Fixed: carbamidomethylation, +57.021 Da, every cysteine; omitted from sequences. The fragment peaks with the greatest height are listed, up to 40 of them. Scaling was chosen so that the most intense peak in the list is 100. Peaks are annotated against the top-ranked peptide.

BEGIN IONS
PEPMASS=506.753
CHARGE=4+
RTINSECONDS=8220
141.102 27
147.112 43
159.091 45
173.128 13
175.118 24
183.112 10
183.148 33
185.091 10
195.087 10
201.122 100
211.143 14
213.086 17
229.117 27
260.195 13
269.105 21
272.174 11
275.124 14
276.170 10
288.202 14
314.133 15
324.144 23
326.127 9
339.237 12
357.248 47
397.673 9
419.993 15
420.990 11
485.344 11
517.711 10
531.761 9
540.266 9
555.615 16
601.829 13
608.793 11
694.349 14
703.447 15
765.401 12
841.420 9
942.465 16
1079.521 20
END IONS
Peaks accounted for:
mz,ion
147.112,y_1
159.091,imm. W
183.148,internal-PI-CO
185.091,internal-PD-CO
195.087,internal-GH
201.122,a_2
211.143,internal-PI
213.086,internal-PD
229.117,b_2
260.195,y_2
269.105,internal-MH
276.170,internal-FK
314.133,internal-PDT
326.127,internal-HMG
339.237,y_3-H2O
357.248,y_3
485.344,y_4
517.711,b_9^2
555.615,y_14^3
601.829,y_10^2
703.447,y_6
Proposed peptide: DLMHMGHPDTWAFKPIK
How sure: 99%
Lower-ranked matches: none in contention
PTMs: none | Molecular formula: C93H138N24O23S2 | Cleavages seen: 9 of 16 | Protein: Phospholipase B-like (RBM19, A0A671YDS0) | Taxon: Sparus aurata

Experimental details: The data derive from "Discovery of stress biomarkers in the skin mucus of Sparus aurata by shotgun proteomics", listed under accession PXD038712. This sample is of Sparus aurata origin. Gilthead seabream were exposed to mild and more intense levels of different stressors (overcrowding, repeated net-handling, hypoxia) in triplicate tanks, with four fish per tank sampled. Skin mucus proteomes were profiled by shotgun proteomics to find minimally invasive stress biomarkers and stress-related pathway changes. The sample: material: skin mucus; treatment: hypoxia. The digest was prepared with trypsin. Acquisition instrument: Q Exactive.